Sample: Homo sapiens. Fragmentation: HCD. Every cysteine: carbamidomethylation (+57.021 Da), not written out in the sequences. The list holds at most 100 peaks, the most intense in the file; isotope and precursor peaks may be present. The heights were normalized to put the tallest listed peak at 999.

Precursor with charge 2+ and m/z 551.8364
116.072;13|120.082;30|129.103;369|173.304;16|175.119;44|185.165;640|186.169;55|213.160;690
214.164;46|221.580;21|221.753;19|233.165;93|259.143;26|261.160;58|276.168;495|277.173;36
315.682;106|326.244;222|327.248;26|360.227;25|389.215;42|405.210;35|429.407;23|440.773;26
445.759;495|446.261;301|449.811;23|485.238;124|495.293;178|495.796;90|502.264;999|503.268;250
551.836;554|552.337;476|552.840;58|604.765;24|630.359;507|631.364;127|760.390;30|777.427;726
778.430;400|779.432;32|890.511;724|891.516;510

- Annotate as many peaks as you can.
  175.119  y1 +R
276.168  y2 +T
405.210  y3 +E
502.264  y4 +P
630.359  y5 +K
315.682  y5 2+
777.427  y6 +F
389.215  y6 2+
890.511  y7 +L
445.759  y7 2+
495.293  y8 2+ +V
213.160  b2 +LV
326.244  b3 +L
259.143  y2-NH3
485.238  y4-NH3
185.165  a2
551.836  prec 2+
233.165  internal-LF-CO
261.160  internal-LF
360.227  internal-VLF
120.082  Imm-F
186.169  a2 iso1
214.164  b2 iso1
277.173  y2 iso1
327.248  b3 iso1
446.261  y7 2+ iso1
495.796  y8 2+ iso1
503.268  y4 iso1
552.337  prec 2+ iso1
552.840  prec 2+ iso2
631.364  y5 iso1
778.430  y6 iso1
779.432  y6 iso2
891.516  y7 iso1

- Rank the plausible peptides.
  LVLFKPETR
Probability: 99%